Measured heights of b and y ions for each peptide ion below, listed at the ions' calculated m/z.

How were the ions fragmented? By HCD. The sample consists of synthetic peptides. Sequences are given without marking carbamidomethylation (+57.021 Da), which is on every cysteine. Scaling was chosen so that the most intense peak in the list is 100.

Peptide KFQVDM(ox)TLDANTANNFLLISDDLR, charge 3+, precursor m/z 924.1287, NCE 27
175.119|16.89 y1+
288.203|35.94 y2+
403.230|14.11 y3+
503.298|15.71 b4+
518.257|17.38 y4+
605.289|100.00 y5+
618.325|9.46 b5+
690.827|25.49 b12++
718.373|85.60 y6+
831.457|88.87 y7+
840.388|16.65 b15++
866.408|16.53 b7+
896.447|16.72 y16++
913.923|34.64 b16++
944.541|77.39 y8+
979.492|30.54 b8+
1091.609|34.64 y9+
1094.519|21.92 b9+
1205.652|14.04 y10+
1248.108|15.00 y22++
1319.695|23.78 y11+
1390.733|12.89 y12+

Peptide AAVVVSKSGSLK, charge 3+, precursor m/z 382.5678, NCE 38
143.081|41.06 b2+
147.113|41.19 y1+
242.150|9.25 b3+
260.197|14.55 y2+
310.192|4.16 y6++
341.218|3.76 b4+
347.229|14.33 y3+
353.708|8.74 y7++
403.243|8.12 y8++
404.250|26.29 y4+
452.777|3.51 y9++
491.282|87.40 y5+
619.377|26.95 y6+
706.409|100.00 y7+
805.478|47.31 y8+
904.546|11.37 y9+

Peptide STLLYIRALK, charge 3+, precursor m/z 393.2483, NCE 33
147.113|22.62 y1+
189.087|23.57 b2+
244.171|1.36 y4++
260.197|3.69 y2+
300.713|1.49 y5++
302.171|1.72 b3+
331.234|4.13 y3+
382.245|22.23 y6++
415.255|0.80 b4+
438.787|29.61 y7++
487.335|13.48 y4+
495.329|5.63 y8++
516.316|0.88 b9++
545.853|0.94 y9++
600.419|41.77 y5+
691.403|1.72 b6+
763.482|100.00 y6+
876.567|34.99 y7+

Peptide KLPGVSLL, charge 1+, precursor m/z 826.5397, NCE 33
132.102|0.65 y1+
242.186|1.76 b2+
245.186|3.07 y2+
332.218|2.96 y3+
339.239|3.76 b3+
396.261|1.08 b4+
431.286|1.25 y4+
488.308|0.51 y5+
495.329|4.90 b5+
582.361|2.45 b6+
585.361|100.00 y6+
695.445|4.54 b7+
698.445|6.70 y7+

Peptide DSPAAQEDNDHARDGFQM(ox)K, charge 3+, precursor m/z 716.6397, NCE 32
147.113|7.59 y1+
203.066|15.91 b2+
294.148|17.11 y2+
300.119|9.06 b3+
371.156|19.68 b4+
422.207|4.08 y3+
442.193|9.80 b5+
484.735|2.55 y8++
553.264|22.38 y9++
570.252|2.12 b6+
610.777|3.36 y10++
626.297|13.35 y5+
667.799|18.93 y11++
699.294|3.51 b7+
725.312|29.09 y12++
741.324|3.52 y6+
789.834|39.67 y13++
790.322|22.92 b15++
853.863|35.83 y14++
889.382|100.00 y15++
897.425|6.52 y7+
924.900|68.77 y16++
968.462|9.04 y8+
973.427|23.68 y17++
1105.521|13.05 y9+
1220.548|2.20 y10+
1449.618|4.43 y12+
1578.660|2.72 y13+